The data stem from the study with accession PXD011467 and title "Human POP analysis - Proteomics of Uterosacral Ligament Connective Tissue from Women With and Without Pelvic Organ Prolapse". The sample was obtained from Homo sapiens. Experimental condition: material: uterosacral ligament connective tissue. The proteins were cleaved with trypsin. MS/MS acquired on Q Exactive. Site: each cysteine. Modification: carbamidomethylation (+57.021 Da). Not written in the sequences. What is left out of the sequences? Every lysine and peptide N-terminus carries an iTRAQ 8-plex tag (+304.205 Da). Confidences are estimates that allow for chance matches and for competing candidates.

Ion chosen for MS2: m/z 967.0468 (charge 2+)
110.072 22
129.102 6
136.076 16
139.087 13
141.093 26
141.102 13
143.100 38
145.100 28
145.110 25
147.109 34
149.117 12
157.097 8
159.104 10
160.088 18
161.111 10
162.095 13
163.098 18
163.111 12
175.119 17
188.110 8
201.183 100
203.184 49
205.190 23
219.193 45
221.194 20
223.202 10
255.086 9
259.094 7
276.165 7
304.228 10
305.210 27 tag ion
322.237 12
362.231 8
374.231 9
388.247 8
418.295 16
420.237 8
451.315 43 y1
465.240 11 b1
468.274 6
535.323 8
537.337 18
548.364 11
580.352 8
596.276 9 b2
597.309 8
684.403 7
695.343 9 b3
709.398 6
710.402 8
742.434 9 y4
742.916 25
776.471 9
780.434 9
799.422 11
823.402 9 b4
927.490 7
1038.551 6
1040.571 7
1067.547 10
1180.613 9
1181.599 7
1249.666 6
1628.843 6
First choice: CMVQVGVISGFK - 0.90
PTMs: only the fixed ones
Chemical formula: C72[13C]14H145N21[15N]2O22S2
Error: +0.2 ppm
Explained intensity: 12%
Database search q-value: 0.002
Source protein: von Willebrand factor (VWF, P04275)
Position in protein: 2605-2616
Species: Homo sapiens
Observed mass: 1932.079 Da